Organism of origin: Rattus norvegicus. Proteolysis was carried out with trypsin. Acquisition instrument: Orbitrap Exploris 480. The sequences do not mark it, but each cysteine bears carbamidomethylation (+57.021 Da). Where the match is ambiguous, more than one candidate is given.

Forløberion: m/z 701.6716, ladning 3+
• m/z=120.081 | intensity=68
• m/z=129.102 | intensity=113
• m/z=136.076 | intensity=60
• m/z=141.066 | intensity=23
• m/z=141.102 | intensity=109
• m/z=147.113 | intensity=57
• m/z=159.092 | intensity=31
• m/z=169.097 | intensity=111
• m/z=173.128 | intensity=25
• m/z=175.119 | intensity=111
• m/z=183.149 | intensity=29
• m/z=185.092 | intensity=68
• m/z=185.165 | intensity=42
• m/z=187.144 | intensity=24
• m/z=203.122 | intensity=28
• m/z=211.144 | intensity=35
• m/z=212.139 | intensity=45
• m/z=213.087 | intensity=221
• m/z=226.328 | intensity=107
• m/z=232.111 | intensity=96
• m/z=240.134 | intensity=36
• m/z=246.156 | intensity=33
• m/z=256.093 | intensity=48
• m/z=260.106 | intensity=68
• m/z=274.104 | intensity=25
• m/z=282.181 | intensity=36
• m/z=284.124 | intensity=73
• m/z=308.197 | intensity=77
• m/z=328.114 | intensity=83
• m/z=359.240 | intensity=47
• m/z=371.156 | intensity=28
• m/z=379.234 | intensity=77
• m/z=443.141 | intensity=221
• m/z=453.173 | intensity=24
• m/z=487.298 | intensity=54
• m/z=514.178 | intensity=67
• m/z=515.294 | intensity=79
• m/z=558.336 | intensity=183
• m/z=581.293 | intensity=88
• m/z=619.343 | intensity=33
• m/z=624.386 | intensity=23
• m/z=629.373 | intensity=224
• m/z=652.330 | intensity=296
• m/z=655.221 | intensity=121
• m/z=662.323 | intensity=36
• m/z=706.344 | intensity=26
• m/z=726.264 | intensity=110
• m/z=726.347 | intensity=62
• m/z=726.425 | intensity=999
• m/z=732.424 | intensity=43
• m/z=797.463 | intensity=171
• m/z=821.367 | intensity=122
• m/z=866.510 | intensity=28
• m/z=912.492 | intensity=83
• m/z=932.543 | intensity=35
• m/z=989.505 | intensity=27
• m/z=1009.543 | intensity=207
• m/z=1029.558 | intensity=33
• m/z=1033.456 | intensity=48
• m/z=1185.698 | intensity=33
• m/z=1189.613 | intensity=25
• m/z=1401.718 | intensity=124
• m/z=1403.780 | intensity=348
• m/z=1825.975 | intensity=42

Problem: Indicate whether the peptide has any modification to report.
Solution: None.

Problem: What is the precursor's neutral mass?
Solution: 2101.993 Da, where the mass equals 3 times (m/z − 1.00728).

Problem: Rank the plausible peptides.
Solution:
#1 ASDPPLAPDDDPDAPAAQLAR (99%)

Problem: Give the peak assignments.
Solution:
141.066	b2-H2O
141.102	internal-AP-CO
169.097	internal-AP
175.119	y1
183.149	internal-PL-CO
185.092	internal-DP-CO
211.144	internal-PL
213.087	internal-DP
240.134	internal-APA
246.156	y2
256.093	b3-H2O
274.104	b3
282.181	internal-PLA
284.124	internal-APD
308.197	internal-PPL
328.114	internal-PDD
359.240	y3
371.156	b4
379.234	internal-PPLA
443.141	internal-PDDD
487.298	y4
558.336	y5
581.293	b6
629.373	y6
652.330	b7
655.221	internal-PDDDPD
726.347	y14++
726.425	y7
797.463	y8
912.492	y9
1009.543	y10